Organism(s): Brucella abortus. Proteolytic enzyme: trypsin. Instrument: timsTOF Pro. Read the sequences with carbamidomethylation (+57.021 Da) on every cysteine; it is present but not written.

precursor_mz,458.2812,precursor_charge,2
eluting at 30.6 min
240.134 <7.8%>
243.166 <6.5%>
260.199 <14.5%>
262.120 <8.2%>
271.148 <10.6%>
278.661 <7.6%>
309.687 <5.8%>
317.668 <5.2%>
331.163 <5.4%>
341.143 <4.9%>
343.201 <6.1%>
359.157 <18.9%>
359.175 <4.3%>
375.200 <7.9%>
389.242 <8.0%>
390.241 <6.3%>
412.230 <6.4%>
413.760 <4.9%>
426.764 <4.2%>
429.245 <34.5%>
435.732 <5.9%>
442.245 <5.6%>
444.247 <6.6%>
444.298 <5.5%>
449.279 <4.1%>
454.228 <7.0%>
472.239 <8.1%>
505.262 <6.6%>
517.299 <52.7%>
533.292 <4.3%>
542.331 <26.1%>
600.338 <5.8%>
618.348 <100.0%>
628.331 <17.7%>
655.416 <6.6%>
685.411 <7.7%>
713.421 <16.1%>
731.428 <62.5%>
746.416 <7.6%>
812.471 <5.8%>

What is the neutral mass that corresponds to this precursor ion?
With 1.00728 as the proton mass, (m/z − 1.00728) × 2 = 914.548 Da.

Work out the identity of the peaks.
260.20  y2
389.24  y3
517.30  y5
618.35  y6
731.43  y7
243.17  y2-NH3
600.34  y6-H2O
713.42  y7-H2O
413.76  y8-H2O^2
449.28  precursor-H2O^2
343.20  int. LTGA
359.16  int. TGAE

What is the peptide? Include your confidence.
ALLTGAEKL
Probability correct: 0.99

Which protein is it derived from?
Indole-3-glycerol phosphate synthase (trpC, Q57CZ8), residues 260 to 268.

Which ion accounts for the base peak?
For m/z 618.348, the assignment is y6: the last 6 residues (TGAEKL), charge 1+.

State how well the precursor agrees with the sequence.
The calculated m/z is 458.2791, so the error is +4.5 ppm.